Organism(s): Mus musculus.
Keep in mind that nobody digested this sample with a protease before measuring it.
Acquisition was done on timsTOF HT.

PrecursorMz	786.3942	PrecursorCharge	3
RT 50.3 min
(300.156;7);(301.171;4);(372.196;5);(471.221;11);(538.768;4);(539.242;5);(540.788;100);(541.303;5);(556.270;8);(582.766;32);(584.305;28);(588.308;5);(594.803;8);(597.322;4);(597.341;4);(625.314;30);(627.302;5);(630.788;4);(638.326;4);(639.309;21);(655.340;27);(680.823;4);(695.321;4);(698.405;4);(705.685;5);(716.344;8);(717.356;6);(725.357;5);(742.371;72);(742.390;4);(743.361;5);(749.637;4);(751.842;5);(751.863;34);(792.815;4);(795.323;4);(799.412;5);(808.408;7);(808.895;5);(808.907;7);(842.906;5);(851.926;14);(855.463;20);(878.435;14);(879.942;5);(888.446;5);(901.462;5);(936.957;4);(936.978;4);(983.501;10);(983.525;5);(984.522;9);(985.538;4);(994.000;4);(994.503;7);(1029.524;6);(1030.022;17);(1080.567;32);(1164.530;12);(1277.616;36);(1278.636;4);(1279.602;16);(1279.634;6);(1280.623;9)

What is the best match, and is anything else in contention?
1) DALANAAGHLDDLPGALSALSDLH (confidence 99%)

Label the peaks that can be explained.
540.788 -> y11++ | 742.371 -> y7 | 1277.616 -> b13 | 751.863 -> b16++ | 1080.567 -> y11 | 582.766 -> b12++ | 584.305 -> y5 | 655.340 -> y6 | 639.309 -> b13++ | 855.463 -> y8 | 878.435 -> b19-H2O++ | 851.926 -> b18++ | 1164.530 -> b12 | 471.221 -> y4 | 716.344 -> b15++ | 556.270 -> b6 | 300.156 -> b3 | 808.907 -> b17++ M+1 | 994.503 -> y20++ M+1 | 808.408 -> b17++ | 1029.524 -> y21++ | 627.302 -> b7 | 983.525 -> y10 | 799.412 -> b17-H2O++ | 743.361 -> b16-NH3++ | 901.462 -> y18++ | 842.906 -> b18-H2O++ | 539.242 -> b6-NH3 | 994.000 -> y20++ | 936.978 -> y19++ | 597.322 -> y12++ | 630.788 -> b13-NH3++

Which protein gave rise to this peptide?
Alpha globin 1 (Hba-a1, Q91VB8), residues 65 to 88 (not unique: other genes encoding it, 5).

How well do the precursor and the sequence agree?
Error -2.2 ppm vs. calculated m/z 786.3959.

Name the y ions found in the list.
y4, y5, y6, y7, y8, y10, y11, y12, y18, y19, y20 and y21.